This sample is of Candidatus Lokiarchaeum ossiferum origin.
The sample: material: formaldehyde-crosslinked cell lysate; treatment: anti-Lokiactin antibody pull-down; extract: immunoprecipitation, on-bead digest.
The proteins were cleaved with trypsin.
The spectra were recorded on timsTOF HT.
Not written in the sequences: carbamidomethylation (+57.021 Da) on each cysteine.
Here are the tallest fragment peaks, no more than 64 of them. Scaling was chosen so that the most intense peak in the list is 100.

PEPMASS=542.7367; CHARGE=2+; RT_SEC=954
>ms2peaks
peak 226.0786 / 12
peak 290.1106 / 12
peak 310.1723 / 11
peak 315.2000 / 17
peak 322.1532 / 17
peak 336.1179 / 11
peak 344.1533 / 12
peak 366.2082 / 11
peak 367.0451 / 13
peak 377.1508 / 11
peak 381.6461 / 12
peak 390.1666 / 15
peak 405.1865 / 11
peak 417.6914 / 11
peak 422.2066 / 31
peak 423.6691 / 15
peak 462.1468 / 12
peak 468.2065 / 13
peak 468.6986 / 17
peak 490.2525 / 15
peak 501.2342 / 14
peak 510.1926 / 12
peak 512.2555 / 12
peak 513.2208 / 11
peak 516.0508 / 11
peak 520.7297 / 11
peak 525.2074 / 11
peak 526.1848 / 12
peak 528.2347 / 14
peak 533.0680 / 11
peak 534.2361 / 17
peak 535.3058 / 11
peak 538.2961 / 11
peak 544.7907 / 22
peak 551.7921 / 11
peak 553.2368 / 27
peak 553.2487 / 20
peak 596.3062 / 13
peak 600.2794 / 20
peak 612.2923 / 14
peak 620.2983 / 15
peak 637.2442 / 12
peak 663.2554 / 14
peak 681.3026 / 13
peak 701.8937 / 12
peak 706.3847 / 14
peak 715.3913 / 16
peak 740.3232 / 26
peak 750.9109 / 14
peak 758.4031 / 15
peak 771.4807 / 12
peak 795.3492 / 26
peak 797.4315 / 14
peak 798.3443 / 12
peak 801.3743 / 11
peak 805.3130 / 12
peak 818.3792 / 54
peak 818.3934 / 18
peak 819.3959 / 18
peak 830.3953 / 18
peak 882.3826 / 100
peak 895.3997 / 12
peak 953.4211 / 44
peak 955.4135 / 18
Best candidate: MASNQMQM(+15.99)K 0.95
Elemental formula: C41H73N13O15S3; Calculated mass: 1083.4511 Da; Intensity explained: 32%; Cleavages seen: 6 of 8; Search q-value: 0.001; Protein match: DZANK-type domain-containing protein (NEF87_000704, A0ABY6HPD2); Residues: 110-118; Neutral mass: 1083.459 Da
Fragment annotation: 405.19 (y3-NH3), 422.21 (y3), 468.21 (y8-H2O++), 468.70 (y8-NH3++), 553.25 (y4), 663.26 (b6), 681.30 (y5), 795.35 (y6), 818.38 (y7-CH4SO), 882.38 (y7), 953.42 (y8)